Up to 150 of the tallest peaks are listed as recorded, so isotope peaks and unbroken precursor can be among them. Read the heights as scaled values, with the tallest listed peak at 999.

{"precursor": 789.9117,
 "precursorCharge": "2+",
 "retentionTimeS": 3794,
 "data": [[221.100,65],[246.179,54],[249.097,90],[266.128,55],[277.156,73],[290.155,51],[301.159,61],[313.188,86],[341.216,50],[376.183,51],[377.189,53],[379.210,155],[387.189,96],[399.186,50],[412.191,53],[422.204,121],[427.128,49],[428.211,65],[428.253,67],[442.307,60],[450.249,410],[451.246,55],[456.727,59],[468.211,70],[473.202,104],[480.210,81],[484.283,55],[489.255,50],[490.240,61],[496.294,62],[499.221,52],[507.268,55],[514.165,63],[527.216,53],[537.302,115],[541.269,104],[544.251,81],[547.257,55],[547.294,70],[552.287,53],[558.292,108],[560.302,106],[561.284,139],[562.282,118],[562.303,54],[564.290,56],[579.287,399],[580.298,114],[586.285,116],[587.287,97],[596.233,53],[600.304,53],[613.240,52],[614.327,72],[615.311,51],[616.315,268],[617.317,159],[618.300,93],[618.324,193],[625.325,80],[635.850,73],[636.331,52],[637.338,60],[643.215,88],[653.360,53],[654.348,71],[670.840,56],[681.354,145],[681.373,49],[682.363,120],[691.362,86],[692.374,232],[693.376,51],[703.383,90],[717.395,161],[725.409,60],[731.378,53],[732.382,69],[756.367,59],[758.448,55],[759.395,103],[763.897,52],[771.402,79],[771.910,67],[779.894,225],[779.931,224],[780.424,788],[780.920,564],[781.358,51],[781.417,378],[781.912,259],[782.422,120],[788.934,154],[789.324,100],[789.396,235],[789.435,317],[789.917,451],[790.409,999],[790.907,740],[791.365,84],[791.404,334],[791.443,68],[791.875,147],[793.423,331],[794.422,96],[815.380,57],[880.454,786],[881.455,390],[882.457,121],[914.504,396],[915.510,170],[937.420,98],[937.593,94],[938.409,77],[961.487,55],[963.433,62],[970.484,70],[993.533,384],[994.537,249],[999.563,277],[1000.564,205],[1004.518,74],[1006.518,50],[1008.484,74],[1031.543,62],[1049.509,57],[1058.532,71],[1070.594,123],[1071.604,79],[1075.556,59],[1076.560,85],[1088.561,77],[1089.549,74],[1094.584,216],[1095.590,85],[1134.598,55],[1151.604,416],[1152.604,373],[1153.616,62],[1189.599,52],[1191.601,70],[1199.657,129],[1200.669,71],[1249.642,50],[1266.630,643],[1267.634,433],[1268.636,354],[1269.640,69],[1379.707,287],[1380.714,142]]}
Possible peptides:
  AQIDGTLSTIEFQR (confident, 99%)
Chemical formula: C68H111N19O24
Calculated monoisotopic mass: 1577.8049 Da
Error: +2.5 ppm
Explained intensity: 35%
Bond coverage: 10 of 13
Protein's organism: Homo sapiens
Precursor neutral mass: 1577.809 Da
Cleavage: one end was not made by the enzyme
Residues the ladder does not order: A1-Q2, F12-R14
Fragment ions:
450.249	y3
579.287	y4
692.374	y5
793.423	y6
880.454	y7
993.533	y8
1094.584	y9
1151.604	y10
1266.630	y11
1379.707	y12
313.188	b3
428.211	b4
586.285	b6
561.284	y4-H2O
1076.560	y9-H2O
1134.598	y10-NH3
468.211	b5-NH3
681.354	b7-H2O
558.292	a6
387.189	int. IDGT
682.363	b7-H2O isotope
693.376	y5 isotope
794.422	y6 isotope
881.455	y7 isotope
882.457	y7 2nd isotope
994.537	y8 isotope
1095.590	y9 isotope
1152.604	y10 isotope
1153.616	y10 2nd isotope
1267.634	y11 isotope
1268.636	y11 2nd isotope
1269.640	y11 3rd isotope
1380.714	y12 isotope

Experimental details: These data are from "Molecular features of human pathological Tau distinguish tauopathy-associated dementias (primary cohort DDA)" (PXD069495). Biological source: Homo sapiens. Sample conditions: material: cerebral cortex; clinical group: chronic traumatic encephalopathy; extract: sarkosyl-insoluble fraction. Cleaved with trypsin. Acquisition instrument: timsTOF Pro.